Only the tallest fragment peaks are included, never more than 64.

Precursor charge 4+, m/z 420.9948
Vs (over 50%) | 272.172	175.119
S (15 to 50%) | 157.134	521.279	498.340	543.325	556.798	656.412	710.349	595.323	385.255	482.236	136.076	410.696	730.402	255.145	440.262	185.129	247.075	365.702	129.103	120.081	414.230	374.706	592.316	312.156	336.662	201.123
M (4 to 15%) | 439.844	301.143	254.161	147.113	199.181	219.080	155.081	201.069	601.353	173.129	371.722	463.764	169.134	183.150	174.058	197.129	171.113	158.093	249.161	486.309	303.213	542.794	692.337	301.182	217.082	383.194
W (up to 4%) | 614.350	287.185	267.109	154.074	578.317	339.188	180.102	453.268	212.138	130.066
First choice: PRPLHEPVDAALIPR [99%]
Modified residues: none
Molecular formula: C76H125N23O20
Mass error: +1.8 ppm
Backbone bonds with an ion: 11 of 14
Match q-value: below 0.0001
Protein: Agmatinase (Pden_5116, A1BCD2)
Location: 2-16
Taxon: Paracoccus denitrificans
Observed mass: 1679.950 Da
Annotated peaks:
AL-CO internal 157.134
y_1-NH3 158.093
PV-CO internal 169.134
y_1 175.119
AL internal 185.129
PV internal 197.129
b_5 3+ 201.123
b_2 254.161
y_2-NH3 255.145
HE internal 267.109
y_2 272.172
b_5 2+ 301.182
PVD internal 312.156
b_6 2+ 365.702
PVDA internal 383.194
y_3 385.255
b_7 2+ 414.230
b_8 2+ 463.764
y_4 498.340
b_9 2+ 521.279
b_10 2+ 556.798
b_11 2+ 592.316
b_5 601.353
b_6 730.402

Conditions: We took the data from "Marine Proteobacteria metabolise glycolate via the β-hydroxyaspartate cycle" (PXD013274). Origin (species): Paracoccus denitrificans PD1222. Conditions of this sample: strain: PD1222; material: cells; time: mid-exponential phase; extract: SDS lysate, tryptic peptides (SP3). The proteins had been digested by trypsin. Instrument = Q Exactive.